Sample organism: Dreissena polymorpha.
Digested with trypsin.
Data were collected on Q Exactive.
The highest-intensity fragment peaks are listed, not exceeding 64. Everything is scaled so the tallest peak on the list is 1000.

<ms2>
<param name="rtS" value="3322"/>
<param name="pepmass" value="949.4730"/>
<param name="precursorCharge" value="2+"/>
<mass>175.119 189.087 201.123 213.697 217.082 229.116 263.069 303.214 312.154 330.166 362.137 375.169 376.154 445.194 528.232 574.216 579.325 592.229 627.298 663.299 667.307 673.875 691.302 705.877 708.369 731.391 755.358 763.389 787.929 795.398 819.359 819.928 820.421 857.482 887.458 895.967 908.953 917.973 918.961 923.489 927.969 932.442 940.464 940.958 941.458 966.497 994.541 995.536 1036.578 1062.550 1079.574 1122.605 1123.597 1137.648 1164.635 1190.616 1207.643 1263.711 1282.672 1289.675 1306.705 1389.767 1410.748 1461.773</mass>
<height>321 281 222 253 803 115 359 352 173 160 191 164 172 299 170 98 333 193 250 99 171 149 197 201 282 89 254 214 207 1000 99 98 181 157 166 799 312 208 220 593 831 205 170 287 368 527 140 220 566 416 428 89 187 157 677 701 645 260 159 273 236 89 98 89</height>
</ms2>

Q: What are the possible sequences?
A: SEIDM[Oxidation]VQIK[Carbamyl]SEFERK
Assignment confidence: 0.90

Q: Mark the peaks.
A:
303.214 → y2
579.325 → y4
708.369 → y5
795.398 → y6
966.497 → y7
1079.574 → y8
1207.643 → y9
1306.705 → y10
217.082 → b2
330.166 → b3
445.194 → b4
592.229 → b5
691.302 → b6
819.359 → b7
932.442 → b8
1062.550 → y8-NH3
1190.616 → y9-NH3
1289.675 → y10-NH3
312.154 → b3-H2O
528.232 → b5-CH4SO
574.216 → b5-H2O
627.298 → b6-CH4SO
755.358 → b7-CH4SO
189.087 → a2
663.299 → a6
940.464 → parent-H2O++
940.958 → parent-NH3++
201.123 → ID-CO internal
229.116 → ID internal
263.069 → DM[Oxidation] internal
362.137 → DM[Oxidation]V internal
375.169 → M[Oxidation]VQ internal
376.154 → IDM[Oxidation] internal
941.458 → parent-NH3++ 13C